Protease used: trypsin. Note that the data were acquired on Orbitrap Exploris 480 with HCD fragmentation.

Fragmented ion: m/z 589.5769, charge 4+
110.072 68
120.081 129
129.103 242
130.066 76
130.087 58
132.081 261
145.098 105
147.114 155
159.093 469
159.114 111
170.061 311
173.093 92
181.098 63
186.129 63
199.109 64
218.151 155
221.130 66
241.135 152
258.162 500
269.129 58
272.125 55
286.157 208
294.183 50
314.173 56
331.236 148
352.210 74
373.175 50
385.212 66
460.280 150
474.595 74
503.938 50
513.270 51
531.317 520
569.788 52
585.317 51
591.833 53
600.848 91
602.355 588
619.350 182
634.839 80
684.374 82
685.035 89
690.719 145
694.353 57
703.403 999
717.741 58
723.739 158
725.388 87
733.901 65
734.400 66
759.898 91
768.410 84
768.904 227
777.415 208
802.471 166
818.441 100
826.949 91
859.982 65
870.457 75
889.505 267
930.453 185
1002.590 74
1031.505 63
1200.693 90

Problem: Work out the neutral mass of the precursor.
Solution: The neutral mass is 2354.278 Da, from (m/z − 1.00728) × 4.

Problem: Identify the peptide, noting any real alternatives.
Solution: WVVDHKDFKPTLSVTAAELAK
ID confidence: 0.99

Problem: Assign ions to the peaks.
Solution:
- immonium H, 110.072
- immonium F, 120.081
- y1-H2O, 129.103
- y1-NH3, 130.087
- int(TA-CO), 145.098
- y1, 147.114
- immonium W, 159.093
- int(TA), 173.093
- int(PT-H2O), 181.098
- int(PT), 199.109
- y2, 218.151
- a2, 258.162
- int(AAE), 272.125
- b2, 286.157
- int(VVD), 314.173
- y3, 331.236
- int(TAAE), 373.175
- int(AAEL), 385.212
- y4, 460.280
- y5, 531.317
- b9-NH3 2+, 569.788
- b15 3+, 585.317
- y12 2+, 600.848
- y6, 602.355
- y17 3+, 619.350
- y19 3+, 690.719
- y7, 703.403
- y20 3+, 723.739
- b12-NH3 2+, 725.388
- b12 2+, 733.901
- b12 2+ isotope, 734.400
- b13-H2O 2+, 768.410
- b13-NH3 2+, 768.904
- b13 2+, 777.415
- y8, 802.471
- b14-NH3 2+, 818.441
- b14 2+, 826.949
- y9, 889.505
- y10, 1002.590
- y12, 1200.693

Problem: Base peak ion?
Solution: The ion observed at m/z 703.403 is y7. It represents the last 7 residues (TAAELAK), charge 1+.